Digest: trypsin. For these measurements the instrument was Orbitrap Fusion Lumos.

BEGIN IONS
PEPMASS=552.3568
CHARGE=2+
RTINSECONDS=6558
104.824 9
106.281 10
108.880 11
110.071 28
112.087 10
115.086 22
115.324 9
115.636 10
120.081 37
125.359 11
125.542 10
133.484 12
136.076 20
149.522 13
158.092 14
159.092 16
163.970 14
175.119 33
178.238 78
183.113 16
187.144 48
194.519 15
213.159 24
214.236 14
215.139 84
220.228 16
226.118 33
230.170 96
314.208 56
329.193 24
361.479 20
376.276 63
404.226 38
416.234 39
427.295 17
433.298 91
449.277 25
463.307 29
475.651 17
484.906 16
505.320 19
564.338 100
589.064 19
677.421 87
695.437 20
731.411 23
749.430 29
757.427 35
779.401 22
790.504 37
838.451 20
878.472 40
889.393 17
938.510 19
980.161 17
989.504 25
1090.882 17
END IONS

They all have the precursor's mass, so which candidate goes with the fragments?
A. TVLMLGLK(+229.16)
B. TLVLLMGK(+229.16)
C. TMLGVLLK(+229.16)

The answer is B. Counting the matched b and y ions gives 3 for A, 8 for B and 1 for C.

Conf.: secure, 99%
Fragment assignments:
  187.144 a2
  215.139 b2
  230.170 cleaved tag
  314.208 b3
  376.276 y1
  427.295 b4
  433.298 y2
  564.338 y3
  677.421 y4
  790.504 y5